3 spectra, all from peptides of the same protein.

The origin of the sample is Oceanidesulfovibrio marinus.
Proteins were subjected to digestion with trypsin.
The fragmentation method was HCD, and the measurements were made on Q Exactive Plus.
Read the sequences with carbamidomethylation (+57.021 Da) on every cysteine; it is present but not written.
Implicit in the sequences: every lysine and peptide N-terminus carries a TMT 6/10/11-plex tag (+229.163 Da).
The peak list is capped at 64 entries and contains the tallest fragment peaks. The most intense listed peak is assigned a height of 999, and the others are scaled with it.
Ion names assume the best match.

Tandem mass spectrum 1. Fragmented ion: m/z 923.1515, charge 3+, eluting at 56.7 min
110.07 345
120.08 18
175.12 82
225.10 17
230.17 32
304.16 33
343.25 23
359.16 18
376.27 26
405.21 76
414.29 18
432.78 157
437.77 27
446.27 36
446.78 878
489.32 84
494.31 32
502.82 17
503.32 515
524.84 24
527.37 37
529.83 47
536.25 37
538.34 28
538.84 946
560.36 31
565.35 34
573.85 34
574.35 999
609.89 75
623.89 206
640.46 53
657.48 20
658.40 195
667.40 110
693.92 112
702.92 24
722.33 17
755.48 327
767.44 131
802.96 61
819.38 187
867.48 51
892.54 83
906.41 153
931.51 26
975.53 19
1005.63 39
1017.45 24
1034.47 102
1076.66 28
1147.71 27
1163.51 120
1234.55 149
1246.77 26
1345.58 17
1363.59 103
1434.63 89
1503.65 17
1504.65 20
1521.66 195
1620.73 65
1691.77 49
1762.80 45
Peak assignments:
- 175.12: y1 +R
- 304.16: y2 +E
- 405.21: y3 +T
- 536.25: y4 +M
- 722.33: y5 +W
- 819.38: y6 +P
- 906.41: y7 +S
- 1034.47: y8 +Q
- 1163.51: y9 +E
- 1234.55: y10 +A
- 1363.59: y11 +E
- 1434.63: y12 +A
- 1521.66: y13 +S
- 1620.73: y14 +V
- 1691.77: y15 +A
- 1762.80: y16 +A
- 343.25: b1 +L
- 414.29: b2 +A
- 527.37: b3 +L
- 640.46: b4 +L
- 755.48: b5 +D
- 892.54: b6 +H
- 446.78: b6++
- 1005.63: b7 +L
- 503.32: b7++
- 1076.66: b8 +A
- 538.84: b8++
- 1147.71: b9 +A
- 574.35: b9++
- 1246.77: b10 +V
- 623.89: b10++
- 667.40: b11++ +S
- 702.92: b12++ +A
- 767.44: b13++ +E
- 802.96: b14++ +A
- 867.48: b15++ +E
- 931.51: b16++ +Q
- 1017.45: y8-NH3
- 1345.58: y11-H2O
- 1503.65: y13-H2O
- 437.77: b6-H2O++
- 494.31: b7-H2O++
- 529.83: b8-H2O++
- 565.35: b9-H2O++
- 658.40: b11-H2O++
- 693.92: b12-H2O++
- 359.16: internal SAEA
- 110.07: H immonium
- 230.17: intact tag
- 1504.65: y13-H2O isotope
Sequence: LALLDHLAAVSAEAEQSPWMTER
Est. probability: 99%
Other possibilities: -

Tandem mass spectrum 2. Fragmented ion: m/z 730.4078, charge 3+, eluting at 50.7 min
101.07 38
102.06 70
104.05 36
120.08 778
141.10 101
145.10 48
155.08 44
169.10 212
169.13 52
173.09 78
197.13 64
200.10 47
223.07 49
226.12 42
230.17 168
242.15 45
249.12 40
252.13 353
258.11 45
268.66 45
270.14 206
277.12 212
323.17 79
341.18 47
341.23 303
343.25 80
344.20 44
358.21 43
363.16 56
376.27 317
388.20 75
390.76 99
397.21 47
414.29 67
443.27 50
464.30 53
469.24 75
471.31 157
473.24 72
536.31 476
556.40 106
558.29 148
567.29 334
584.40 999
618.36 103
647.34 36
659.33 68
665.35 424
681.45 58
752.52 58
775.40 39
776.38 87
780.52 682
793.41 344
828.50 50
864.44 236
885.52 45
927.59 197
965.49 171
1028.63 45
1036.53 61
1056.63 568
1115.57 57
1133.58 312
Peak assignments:
- 376.27: y1 +K
- 536.31: y2 +C
- 268.66: y2++
- 665.35: y3 +E
- 793.41: y4 +Q
- 397.21: y4++
- 864.44: y5 +A
- 965.49: y6 +T
- 1036.53: y7 +A
- 1133.58: y8 +P
- 567.29: y8++
- 343.25: b1 +L
- 414.29: b2 +A
- 471.31: b3 +G
- 584.40: b4 +L
- 681.45: b5 +P
- 780.52: b6 +V
- 927.59: b7 +F
- 1056.63: b8 +E
- 647.34: y3-H2O
- 775.40: y4-H2O
- 776.38: y4-NH3
- 388.20: y4-H2O++
- 1115.57: y8-H2O
- 558.29: y8-H2O++
- 556.40: a4
- 752.52: a6
- 1028.63: a8
- 141.10: internal PA-CO
- 145.10: internal AT-CO
- 155.08: internal AT-H2O
- 169.10: internal PA
- 169.13: internal PV-CO
- 173.09: internal AT
- 197.13: internal PV
- 200.10: internal AQ
- 242.15: internal AGL
- 249.12: internal FE-CO
- 252.13: internal PAT-H2O
- 258.11: internal QE
- 270.14: internal PAT
- 277.12: internal FE
- 341.18: internal PATA
- 344.20: internal PVF
- 469.24: internal PATAQ
- 473.24: internal PVFE
- 101.07: Q immonium
- 102.06: E immonium
- 120.08: F immonium
- 230.17: intact tag
Sequence: LAGLPVFEPATAQECK
Est. probability: 99%
Other possibilities: -

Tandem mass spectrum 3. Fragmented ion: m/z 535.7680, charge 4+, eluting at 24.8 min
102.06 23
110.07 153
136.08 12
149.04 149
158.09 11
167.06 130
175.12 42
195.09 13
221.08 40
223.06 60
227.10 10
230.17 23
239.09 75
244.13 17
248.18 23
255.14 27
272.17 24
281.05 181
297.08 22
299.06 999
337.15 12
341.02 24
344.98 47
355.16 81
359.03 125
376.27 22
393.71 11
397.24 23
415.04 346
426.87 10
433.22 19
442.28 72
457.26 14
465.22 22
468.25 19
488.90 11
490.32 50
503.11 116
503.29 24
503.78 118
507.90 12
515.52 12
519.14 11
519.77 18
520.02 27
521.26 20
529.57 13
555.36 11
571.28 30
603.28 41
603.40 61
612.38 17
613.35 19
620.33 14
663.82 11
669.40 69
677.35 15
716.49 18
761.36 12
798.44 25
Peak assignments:
- 175.12: y1 +R
- 272.17: y2 +P
- 442.28: y4 +GL
- 555.36: y5 +I
- 612.38: y6 +G
- 669.40: y7 +G
- 798.44: y8 +E
- 663.82: y12++
- 521.26: b3 +M[Oxidation]SG
- 620.33: b4 +V
- 677.35: b5 +G
- 465.22: b7++ +HD
- 603.28: b9++ +FE
- 158.09: y1-NH3
- 255.14: y2-NH3
- 457.26: b3-CH4SO
- 613.35: b5-CH4SO
- 519.77: precursor-CH4SO++++
- 102.06: E immonium
- 110.07: H immonium
- 230.17: intact tag
- 520.02: precursor-CH4SO++++ isotope
Sequence: M[Oxidation]SGVGHDFEHEGGIGLPR
Est. probability: 99%
Other possibilities: -

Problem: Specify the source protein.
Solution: Indolepyruvate oxidoreductase subunit IorA (iorA, A0ABX6NCR0).

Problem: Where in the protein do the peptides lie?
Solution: LAGLPVFEPATAQECK (140-155), LALLDHLAAVSAEAEQSPWMTER (223-245), MSGVGHDFEHEGGIGLPR (332-349).

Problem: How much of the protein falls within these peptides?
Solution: Coverage by residue: 57 of 640 (9%).